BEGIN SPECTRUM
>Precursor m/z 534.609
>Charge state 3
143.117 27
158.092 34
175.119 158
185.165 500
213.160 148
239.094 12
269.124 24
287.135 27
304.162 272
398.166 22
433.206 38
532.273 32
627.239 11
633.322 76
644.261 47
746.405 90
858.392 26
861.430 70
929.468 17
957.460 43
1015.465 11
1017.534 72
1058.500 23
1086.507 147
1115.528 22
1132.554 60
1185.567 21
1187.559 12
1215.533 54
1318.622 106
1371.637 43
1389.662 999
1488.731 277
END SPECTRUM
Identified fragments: y12 at 1389.66; a2 at 185.17; y13 at 1488.73; y2 at 304.16; y1 at 175.12; b2 at 213.16; y11 at 1318.62; y6 at 746.41; y5 at 633.32; y8 at 1017.53; y7 at 861.43; y9 at 1132.55; y3 at 433.21; y1-NH3 at 158.09; y4 at 532.27; y2-NH3 at 287.14; y9-NH3 at 1115.53
Match: IVAGEDRDLTVEER
Conf.: 99%
Molecular formula: C66H112N20O26; Monoisotopic mass: 1600.8057 Da; Intensity explained: 85%; Bonds covered: 12 of 13; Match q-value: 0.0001; Protein: 14-3-3 domain-containing protein (BJF96_g4740, A0A444S428); Taxon: Verticillium dahliae

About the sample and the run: organism=Verticillium dahliae JR2. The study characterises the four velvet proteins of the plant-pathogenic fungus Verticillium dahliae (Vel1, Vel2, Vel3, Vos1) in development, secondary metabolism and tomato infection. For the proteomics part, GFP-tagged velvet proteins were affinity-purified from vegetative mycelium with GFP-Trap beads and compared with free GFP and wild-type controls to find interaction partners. Sample conditions: strain: JR2; material: mycelium; medium: potato dextrose medium; time: 72 h growth; extract: GFP-Trap affinity pull-down. The digesting enzyme was trypsin. Data acquired on Q Exactive HF. The software merged each recognised isotope cluster into one peak at charge 1.